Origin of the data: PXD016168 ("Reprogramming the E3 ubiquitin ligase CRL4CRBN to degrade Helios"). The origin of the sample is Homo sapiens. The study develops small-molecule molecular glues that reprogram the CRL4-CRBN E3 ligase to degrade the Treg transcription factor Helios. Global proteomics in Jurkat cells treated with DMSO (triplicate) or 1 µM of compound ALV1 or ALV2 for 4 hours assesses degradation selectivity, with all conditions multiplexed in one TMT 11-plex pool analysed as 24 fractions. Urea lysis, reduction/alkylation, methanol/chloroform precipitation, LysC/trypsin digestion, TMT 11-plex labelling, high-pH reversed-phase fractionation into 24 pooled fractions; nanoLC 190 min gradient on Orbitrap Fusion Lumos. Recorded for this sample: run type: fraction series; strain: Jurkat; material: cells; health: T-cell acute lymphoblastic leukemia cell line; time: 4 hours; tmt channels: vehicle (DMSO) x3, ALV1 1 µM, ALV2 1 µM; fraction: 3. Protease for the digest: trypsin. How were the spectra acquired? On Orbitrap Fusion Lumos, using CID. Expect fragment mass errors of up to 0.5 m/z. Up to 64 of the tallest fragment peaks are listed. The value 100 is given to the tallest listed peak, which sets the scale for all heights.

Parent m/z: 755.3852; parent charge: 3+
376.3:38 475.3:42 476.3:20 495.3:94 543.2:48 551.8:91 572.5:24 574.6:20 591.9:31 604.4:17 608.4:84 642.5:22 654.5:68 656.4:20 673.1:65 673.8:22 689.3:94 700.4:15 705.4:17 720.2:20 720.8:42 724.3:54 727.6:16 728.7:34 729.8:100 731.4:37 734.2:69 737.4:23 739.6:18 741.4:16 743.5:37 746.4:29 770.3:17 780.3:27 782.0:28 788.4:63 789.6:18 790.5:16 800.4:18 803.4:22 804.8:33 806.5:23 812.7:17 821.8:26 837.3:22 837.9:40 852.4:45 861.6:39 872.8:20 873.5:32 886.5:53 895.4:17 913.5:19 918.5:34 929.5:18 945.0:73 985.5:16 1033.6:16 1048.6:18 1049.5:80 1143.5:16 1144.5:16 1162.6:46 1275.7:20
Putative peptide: [+229.1629]-NMVDYHLIMDM[+15.9949]IPAISR
Match probability: 0.99
Mods: a TMT 6/10/11-plex tag on the N-terminus and oxidation on M11; Chemical formula: C96[13C]4H163N24[15N]O28S3; Calculated monoisotopic mass: 2263.1366 Da; Backbone bonds with an ion: 10 of 16; Protein's organism: Homo sapiens; Order not fixed by the main ion series: N1-M2, V3-D4, P13-R17
Assigned peaks: 543.2 -> y5 | 656.4 -> y6 | 803.4 -> y7 | 918.5 -> y8 | 1049.5 -> y9 | 1162.6 -> y10 | 1275.7 -> y11 | 788.4 -> y13++ | 895.4 -> y15++ | 475.3 -> b2 | 689.3 -> b4 | 852.4 -> b5 | 495.3 -> b6++ | 551.8 -> b7++ | 608.4 -> b8++ | 731.4 -> b10++ | 804.8 -> b11++ | 861.6 -> b12++